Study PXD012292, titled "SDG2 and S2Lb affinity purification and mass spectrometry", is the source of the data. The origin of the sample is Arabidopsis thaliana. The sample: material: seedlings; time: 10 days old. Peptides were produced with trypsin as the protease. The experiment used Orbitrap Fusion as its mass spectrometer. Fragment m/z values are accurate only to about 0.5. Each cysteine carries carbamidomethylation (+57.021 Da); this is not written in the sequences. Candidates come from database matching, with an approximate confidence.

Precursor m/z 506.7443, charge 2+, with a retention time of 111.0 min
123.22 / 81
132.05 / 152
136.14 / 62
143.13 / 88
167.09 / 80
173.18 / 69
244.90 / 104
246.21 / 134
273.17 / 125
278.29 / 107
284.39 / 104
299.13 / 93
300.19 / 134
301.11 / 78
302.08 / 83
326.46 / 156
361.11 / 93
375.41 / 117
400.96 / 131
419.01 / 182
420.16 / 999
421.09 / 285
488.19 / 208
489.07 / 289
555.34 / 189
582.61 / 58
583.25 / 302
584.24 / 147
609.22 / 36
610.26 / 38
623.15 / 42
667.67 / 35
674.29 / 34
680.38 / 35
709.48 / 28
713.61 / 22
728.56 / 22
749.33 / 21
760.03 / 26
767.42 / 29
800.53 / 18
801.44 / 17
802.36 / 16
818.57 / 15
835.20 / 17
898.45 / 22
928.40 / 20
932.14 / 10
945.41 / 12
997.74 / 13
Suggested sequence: (+26.02)-VFM(+15.99)YPSNI (0.90)
Monoisotopic mass: 1011.4736 Da | Intensity explained: 44% | Bonds covered: 6 of 7 | Order not shown by the fragments: V1-F2
Labelled peaks: y1+ (132.05), y2+ (246.21), b2+ (273.17), b3+ (420.16), b4+ (583.25), b5+ (680.38), b6+ (767.42), b6-H2O+ (749.33), immonium Y (136.14), b3+ 13C (421.09), b4+ 13C (584.24)